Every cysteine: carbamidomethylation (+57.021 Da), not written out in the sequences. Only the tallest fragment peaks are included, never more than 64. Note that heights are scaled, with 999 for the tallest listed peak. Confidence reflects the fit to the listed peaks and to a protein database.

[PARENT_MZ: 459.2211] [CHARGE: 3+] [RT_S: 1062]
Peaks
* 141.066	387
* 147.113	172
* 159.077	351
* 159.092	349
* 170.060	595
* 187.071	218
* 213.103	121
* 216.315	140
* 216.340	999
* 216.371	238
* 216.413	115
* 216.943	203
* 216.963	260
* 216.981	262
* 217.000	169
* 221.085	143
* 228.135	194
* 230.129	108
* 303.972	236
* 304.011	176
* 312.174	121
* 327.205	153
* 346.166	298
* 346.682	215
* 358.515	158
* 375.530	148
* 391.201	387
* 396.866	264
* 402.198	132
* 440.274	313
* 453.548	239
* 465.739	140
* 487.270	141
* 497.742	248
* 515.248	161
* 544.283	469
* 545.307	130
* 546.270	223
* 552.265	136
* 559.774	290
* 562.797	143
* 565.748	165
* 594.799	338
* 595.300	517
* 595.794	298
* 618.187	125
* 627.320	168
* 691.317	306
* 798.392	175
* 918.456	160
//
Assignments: 159.09 = imm W; 440.27 = y3; 559.77 = y9^2+; 453.55 = precursor-17^3+; 346.68 = y5^2+; 147.11 = y1; 515.25 = y8-18^2+; 918.46 = y7; 402.20 = y6-18^2+; 230.13 = a2
Likeliest peptide: WAAEPEHDHRK
Probability correct: 98%
Formula: C60H86N20O18
Share of listed intensity explained: 18%
Bond coverage: 5 of 10
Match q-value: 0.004
Measured neutral mass: 1374.641 Da
Order not fixed by the main ion series: W1-A2, A3-E4, P5-E6, H7-D8, H9-R10

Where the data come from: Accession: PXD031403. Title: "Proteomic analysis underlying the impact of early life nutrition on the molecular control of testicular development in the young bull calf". The sample originates from Bos taurus. Experimental condition: material: testes parenchyma. The digestion used trypsin. Acquired on Q Exactive with HCD.